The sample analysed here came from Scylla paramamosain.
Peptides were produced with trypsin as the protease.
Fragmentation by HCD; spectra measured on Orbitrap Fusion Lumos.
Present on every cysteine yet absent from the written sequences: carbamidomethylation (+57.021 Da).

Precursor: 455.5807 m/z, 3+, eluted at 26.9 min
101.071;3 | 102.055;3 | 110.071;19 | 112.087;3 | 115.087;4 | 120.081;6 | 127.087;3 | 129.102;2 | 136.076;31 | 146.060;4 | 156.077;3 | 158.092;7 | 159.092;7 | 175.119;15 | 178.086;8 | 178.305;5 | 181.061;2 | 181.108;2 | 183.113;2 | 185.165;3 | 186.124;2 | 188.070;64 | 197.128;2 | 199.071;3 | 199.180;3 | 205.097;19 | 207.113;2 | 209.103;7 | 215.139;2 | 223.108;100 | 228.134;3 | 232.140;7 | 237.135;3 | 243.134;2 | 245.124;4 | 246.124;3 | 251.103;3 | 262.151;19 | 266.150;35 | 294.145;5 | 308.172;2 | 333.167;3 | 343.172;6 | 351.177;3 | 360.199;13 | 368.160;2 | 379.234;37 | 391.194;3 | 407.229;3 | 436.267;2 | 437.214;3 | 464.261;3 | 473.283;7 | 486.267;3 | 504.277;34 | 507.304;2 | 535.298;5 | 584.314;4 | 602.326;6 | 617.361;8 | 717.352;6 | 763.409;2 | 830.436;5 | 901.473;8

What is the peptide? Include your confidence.
1. LNVHAIDELQGR, 99%

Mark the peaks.
175.119 y1; 232.140 y2; 360.199 y3; 473.283 y4; 602.326 y5; 717.352 y6; 830.436 y7; 901.473 y8; 228.134 b2; 464.261 b4; 535.298 b5; 763.409 b7; 158.092 y1-NH3; 343.172 y3-NH3; 584.314 y5-H2O; 436.267 a4; 507.304 a5; 101.071 imm(Q); 102.055 imm(E); 110.071 imm(H); 112.087 imm(R-NH3)

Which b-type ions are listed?
b2, b4, b5 and b7.

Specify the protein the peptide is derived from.
Alanine--tRNA ligase (O3P69_010690, A0AAW0TF76), residues 485 to 496.